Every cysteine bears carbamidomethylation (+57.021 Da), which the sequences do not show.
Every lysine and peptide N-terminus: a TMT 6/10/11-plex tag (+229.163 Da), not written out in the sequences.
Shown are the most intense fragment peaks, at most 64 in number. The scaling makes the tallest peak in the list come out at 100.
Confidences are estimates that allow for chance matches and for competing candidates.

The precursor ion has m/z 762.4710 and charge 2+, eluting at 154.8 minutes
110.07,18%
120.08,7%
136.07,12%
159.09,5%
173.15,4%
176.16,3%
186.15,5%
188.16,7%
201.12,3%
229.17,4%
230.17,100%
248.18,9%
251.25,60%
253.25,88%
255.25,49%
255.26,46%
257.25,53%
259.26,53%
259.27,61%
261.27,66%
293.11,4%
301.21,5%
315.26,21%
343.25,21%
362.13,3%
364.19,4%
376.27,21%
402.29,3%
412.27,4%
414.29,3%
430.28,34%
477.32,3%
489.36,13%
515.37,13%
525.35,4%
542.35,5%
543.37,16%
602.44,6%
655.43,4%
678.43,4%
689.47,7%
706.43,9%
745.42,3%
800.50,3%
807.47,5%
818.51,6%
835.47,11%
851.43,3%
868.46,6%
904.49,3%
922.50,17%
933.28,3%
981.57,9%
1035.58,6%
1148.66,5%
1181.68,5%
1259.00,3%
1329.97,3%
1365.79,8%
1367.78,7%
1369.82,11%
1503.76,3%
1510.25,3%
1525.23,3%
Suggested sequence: ISIYESLLK (confident)
Mods: only the fixed ones; Formula: C66[13C]8H124N12[15N]2O19; Monoisotopic mass: 1522.9376 Da; Precursor mass error: -6.7 ppm; Matched intensity: 37%; Backbone bonds with an ion: 8 of 8; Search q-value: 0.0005; Organism: Mytilus galloprovincialis; Neutral mass: 1522.927 Da; Order not fixed by the main ion series: none
Identified fragments:
mz,ion
136.07,immonium Y
230.17,intact tag
315.26,a1
343.25,b1
364.19,int(SIY)
376.27,y1
402.29,a2
412.27,b2-H2O
430.28,b2
489.36,y2
515.37,a3
525.35,b3-H2O
543.37,b3
602.44,y3
678.43,a4
689.47,y4
706.43,b4
800.50,y5-H2O
807.47,a5
818.51,y5
835.47,b5
904.49,b6-H2O
922.50,b6
981.57,y6
1035.58,b7
1148.66,b8
1181.68,y8

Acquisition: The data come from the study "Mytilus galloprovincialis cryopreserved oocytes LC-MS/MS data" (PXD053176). The analysed material came from Mytilus galloprovincialis. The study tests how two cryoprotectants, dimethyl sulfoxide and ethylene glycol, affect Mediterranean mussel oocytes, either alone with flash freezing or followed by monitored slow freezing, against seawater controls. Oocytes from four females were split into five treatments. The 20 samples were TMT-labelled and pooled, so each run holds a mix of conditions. Recorded for this sample: material: oocytes; multiplexed conditions: seawater control, DMSO 1.5 M, ethylene glycol 1.5 M, each cryoprotectant with flash freezing or monitored slow freezing; fraction: 7. The sample was digested using trypsin. The spectra were recorded on LTQ Orbitrap Elite.